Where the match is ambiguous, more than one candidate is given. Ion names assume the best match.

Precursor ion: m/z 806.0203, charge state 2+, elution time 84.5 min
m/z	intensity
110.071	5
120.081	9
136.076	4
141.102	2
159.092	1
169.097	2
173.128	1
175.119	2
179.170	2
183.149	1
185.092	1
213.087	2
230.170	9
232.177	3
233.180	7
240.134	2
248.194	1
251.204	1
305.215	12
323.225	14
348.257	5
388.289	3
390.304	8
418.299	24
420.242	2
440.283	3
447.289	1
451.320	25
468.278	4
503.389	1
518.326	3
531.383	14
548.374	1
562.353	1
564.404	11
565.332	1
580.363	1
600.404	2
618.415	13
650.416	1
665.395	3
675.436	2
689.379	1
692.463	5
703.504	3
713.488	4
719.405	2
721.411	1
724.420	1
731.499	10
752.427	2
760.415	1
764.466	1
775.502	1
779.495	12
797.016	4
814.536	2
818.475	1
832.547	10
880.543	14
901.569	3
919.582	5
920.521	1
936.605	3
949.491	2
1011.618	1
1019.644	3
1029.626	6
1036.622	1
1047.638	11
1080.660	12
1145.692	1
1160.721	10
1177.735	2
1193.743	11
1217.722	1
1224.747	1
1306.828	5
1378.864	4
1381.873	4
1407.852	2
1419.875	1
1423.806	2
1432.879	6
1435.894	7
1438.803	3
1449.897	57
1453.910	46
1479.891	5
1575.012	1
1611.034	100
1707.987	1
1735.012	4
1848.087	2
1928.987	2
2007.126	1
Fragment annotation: 451.320 is y1 +K(tmtpro), 564.404 is y2 +L, 692.463 is y3 +Q, 779.495 is y4 +S, 880.543 is y5 +T, 1080.660 is y7 +SL, 1193.743 is y8 +L, 418.299 is b1 +(tmtpro)-L, 531.383 is b2 +L, 618.415 is b3 +S, 731.499 is b4 +L, 832.547 is b5 +T, 919.582 is b6 +S, 1047.638 is b7 +Q, 1160.721 is b8 +L, 675.436 is y3-NH3, 600.404 is b3-H2O, 713.488 is b4-H2O, 814.536 is b5-H2O, 901.569 is b6-H2O, 1029.626 is b7-H2O, 390.304 is a1, 503.389 is a2, 703.504 is a4, 1019.644 is a7, 797.016 is p-H2O++, 1611.034 is p, 305.215 is intact tag
Putative IDs: {"(tmtpro)-LLSLTSQLK(tmtpro)": 0.99}
Mods: a TMTpro tag on the N-terminus and a TMTpro tag on K9
Theoretical neutral mass: 1610.0264 Da
Precursor error: -0.2 ppm
Intensity explained: 55%
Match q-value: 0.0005
Protein: Solute carrier family 12 member 5 (Slc12a5, Q63633)
Position in protein: 714-722
Taxon: Rattus norvegicus
Precursor neutral mass: 1610.026 Da
Residues whose order the peaks leave open: none

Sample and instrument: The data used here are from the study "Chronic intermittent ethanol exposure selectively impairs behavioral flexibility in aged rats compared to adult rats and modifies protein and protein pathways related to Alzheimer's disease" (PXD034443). The sample is from Rattus norvegicus. Conditions of this sample: material: hippocampus; time: aged (70 weeks old at start); tmt mix: ethanol gavage and water gavage rats; fraction: 3. Protein cleavage by trypsin. Recorded on Q Exactive HF.